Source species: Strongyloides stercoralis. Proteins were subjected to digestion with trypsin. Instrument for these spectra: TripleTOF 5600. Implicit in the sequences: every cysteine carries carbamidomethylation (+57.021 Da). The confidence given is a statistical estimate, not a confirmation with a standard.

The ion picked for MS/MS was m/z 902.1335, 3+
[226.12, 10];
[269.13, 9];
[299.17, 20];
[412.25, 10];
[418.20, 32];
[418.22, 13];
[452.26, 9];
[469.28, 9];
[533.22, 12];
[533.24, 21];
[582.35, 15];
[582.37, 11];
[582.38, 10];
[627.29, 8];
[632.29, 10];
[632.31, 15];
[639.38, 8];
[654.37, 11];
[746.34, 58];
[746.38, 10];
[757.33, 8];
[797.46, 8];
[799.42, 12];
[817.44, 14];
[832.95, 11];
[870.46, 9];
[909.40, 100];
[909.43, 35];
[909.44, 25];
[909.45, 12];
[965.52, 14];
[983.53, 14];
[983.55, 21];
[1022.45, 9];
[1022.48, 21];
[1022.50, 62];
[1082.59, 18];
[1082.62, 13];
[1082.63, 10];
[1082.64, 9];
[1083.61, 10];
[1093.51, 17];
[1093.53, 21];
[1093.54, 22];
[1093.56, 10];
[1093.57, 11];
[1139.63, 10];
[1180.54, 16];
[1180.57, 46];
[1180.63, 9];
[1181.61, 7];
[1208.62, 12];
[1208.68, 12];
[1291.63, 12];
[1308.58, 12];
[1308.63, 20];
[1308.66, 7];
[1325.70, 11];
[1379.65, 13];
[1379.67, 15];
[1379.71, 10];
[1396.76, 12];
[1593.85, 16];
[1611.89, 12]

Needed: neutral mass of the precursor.
2703.379 Da; that is (m/z − 1.00728) times 3.

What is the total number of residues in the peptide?
27 amino acid residues.

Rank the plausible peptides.
LGQIGIGCALVGSVAQSALYNVDGGER, probability 0.99

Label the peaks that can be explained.
418.20 is y4, 533.22 is y5, 632.29 is y6, 746.34 is y7, 909.40 is y8, 1022.48 is y9, 1093.53 is y10, 1180.54 is y11, 1308.63 is y12, 1379.65 is y13, 299.17 is b3, 412.25 is b4, 469.28 is b5, 582.37 is b6, 639.38 is b7, 799.42 is b8, 870.46 is b9, 983.53 is b10, 1082.59 is b11, 1139.63 is b12, 1325.70 is b14, 1396.76 is b15, 909.45 is y18-NH3++, 452.26 is b5-NH3, 965.52 is b10-H2O, 1208.62 is b13-H2O, 1593.85 is b17-H2O

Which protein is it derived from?
Eukaryotic translation initiation factor 2 subunit 1 (A0AAF5DJK0), residues 12 to 38; the same sequence is also encoded elsewhere (other genes: 1).

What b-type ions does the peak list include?
b3, b4, b5, b6, b7, b8, b9, b10, b11, b12, b14 and b15.

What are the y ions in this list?
y4, y5, y6, y7, y8, y9, y10, y11, y12 and y13.